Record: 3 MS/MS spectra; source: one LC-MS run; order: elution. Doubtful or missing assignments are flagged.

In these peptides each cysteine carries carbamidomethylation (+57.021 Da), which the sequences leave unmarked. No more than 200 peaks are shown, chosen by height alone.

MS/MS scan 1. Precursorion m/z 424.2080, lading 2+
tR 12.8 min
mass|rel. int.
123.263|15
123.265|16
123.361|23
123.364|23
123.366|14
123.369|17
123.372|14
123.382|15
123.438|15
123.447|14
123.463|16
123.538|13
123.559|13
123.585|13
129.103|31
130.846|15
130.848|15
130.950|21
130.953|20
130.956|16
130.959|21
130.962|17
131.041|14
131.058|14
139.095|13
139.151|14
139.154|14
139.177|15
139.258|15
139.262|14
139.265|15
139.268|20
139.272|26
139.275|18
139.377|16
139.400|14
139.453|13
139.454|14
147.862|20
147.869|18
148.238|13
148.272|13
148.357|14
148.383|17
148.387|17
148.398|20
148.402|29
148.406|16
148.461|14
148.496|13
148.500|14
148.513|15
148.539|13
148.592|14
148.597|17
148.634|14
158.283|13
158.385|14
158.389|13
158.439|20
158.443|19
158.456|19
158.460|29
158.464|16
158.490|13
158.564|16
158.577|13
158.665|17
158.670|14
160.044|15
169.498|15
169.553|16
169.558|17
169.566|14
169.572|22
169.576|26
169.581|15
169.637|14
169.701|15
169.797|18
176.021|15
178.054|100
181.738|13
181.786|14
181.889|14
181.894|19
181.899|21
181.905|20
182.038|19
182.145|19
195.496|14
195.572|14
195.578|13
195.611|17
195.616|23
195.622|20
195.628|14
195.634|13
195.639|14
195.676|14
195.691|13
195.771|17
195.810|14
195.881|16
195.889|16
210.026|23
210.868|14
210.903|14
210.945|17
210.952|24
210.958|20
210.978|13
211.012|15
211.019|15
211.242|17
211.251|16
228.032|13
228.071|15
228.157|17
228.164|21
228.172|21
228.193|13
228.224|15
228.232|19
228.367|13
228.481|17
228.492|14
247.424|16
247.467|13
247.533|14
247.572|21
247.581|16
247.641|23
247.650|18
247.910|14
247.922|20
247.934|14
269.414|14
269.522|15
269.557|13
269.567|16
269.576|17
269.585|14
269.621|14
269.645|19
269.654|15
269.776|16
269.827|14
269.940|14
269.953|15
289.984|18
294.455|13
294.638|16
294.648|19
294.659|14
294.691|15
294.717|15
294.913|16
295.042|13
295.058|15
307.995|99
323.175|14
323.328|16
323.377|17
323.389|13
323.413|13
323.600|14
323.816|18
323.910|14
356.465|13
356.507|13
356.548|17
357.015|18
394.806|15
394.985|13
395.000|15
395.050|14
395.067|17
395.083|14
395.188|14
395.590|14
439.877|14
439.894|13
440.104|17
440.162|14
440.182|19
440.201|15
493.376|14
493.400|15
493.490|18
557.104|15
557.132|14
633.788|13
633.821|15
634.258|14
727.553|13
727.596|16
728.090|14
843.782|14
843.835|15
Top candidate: unassigned

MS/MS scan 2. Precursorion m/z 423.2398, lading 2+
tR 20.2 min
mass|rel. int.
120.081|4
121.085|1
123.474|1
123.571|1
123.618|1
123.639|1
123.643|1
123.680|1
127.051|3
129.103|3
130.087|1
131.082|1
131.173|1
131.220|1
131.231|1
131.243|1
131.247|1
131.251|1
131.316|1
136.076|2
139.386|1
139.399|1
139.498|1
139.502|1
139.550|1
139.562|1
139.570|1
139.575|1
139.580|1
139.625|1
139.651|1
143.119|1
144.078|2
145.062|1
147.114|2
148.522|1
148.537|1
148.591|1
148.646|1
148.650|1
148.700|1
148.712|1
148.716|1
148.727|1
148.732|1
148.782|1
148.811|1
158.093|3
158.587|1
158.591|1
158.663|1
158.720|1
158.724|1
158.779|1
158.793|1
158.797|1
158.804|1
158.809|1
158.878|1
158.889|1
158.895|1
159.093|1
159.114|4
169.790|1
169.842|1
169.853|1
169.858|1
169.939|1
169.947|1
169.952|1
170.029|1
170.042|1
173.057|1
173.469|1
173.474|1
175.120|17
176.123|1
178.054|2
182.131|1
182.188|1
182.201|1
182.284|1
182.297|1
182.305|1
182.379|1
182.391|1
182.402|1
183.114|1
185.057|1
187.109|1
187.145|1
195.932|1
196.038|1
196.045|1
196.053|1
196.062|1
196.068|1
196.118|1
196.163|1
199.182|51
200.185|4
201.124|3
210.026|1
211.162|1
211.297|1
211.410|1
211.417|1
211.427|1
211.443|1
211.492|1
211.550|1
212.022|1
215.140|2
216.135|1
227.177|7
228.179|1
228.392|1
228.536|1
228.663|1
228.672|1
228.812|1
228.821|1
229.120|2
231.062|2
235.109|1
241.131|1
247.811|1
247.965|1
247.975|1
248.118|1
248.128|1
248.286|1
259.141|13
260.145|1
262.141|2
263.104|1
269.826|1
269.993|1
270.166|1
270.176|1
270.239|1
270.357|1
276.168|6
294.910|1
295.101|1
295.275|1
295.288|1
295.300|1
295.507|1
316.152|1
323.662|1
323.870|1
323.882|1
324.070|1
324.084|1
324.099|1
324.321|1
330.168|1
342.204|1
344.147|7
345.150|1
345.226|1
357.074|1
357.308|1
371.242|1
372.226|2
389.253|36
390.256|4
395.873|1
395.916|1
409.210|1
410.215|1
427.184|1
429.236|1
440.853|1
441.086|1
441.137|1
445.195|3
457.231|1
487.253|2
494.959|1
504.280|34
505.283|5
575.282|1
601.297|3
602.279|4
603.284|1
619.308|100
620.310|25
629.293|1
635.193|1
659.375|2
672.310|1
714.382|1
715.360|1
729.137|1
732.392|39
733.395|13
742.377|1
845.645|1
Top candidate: LLDDITR
Confidence in the match: 98%
Monoisotopic mass: 844.4654 Da
Intensity explained: 73%
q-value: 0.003
Source protein: 6-phosphogluconate dehydrogenase, decarboxylating (gnd, Q1PUZ1)
Species: Kuenenia stuttgartiensis
Order not fixed by the main ion series: none
Identified fragments: 158.09 y1-NH3, 175.12 y1, 176.12 y1+i, 187.15 int IT-CO, 199.18 a2, 200.19 a2+i, 201.12 int LD-CO, 215.14 int IT, 227.18 b2, 228.18 b2+i, 229.12 int LD, 231.06 int DD, 259.14 y2-NH3, 260.15 y2-NH3+i, 276.17 y2, 330.17 int DIT, 342.20 b3, 344.15 int LDD, 345.15 int LDD+i, 371.24 y3-H2O, 372.23 y3-NH3, 389.25 y3, 390.26 y3+i, 429.24 a4, 445.20 int DDIT, 457.23 b4, 487.25 y4-NH3, 504.28 y4, 505.28 y4+i, 601.30 y5-H2O, 602.28 y5-NH3, 603.28 y5-NH3+i, 619.31 y5, 620.31 y5+i, 714.38 y6-H2O, 715.36 y6-NH3, 732.39 y6, 733.40 y6+i

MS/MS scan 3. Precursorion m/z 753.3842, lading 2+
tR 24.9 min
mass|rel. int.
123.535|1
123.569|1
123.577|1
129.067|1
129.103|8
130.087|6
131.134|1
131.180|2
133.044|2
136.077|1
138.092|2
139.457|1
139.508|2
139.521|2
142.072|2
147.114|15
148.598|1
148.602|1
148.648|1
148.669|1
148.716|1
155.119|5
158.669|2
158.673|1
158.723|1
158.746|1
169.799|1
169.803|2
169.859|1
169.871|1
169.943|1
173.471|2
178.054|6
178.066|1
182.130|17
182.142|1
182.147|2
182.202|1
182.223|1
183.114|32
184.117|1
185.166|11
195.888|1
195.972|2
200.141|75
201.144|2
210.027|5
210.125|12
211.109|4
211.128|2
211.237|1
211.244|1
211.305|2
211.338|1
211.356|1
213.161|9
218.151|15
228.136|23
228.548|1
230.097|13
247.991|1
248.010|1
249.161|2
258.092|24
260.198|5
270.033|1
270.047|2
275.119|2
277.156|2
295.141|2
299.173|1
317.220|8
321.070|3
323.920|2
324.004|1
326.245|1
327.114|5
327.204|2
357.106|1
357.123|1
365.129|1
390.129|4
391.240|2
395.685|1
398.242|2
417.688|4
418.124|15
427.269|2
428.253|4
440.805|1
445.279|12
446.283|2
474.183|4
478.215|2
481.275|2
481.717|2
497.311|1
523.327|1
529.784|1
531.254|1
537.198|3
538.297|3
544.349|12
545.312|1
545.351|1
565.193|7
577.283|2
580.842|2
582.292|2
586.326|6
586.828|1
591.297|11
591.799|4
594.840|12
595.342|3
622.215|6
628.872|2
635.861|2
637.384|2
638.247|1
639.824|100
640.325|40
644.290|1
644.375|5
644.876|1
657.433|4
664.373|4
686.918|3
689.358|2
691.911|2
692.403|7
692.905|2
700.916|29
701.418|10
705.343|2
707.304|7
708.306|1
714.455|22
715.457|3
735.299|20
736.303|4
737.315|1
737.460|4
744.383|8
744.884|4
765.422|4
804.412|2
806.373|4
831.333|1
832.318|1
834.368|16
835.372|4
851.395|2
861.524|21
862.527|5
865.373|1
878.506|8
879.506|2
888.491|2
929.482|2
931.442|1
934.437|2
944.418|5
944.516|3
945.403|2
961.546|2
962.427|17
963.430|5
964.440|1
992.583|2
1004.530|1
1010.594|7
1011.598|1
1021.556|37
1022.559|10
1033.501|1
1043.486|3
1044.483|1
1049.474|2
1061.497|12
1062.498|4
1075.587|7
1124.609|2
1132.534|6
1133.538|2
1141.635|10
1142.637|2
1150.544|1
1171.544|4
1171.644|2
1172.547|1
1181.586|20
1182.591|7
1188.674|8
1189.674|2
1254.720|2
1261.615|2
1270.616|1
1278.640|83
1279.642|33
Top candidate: unidentified

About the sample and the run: This sample is of Candidatus Kuenenia stuttgartensis origin. Recorded for this sample: run type: fraction series; strain: CSTR1; material: cell extract; extract: size exclusion fraction F18 (0.5 mL); fraction: F18. Protease: trypsin. Acquisition details: instrument Orbitrap Fusion, fragmentation HCD.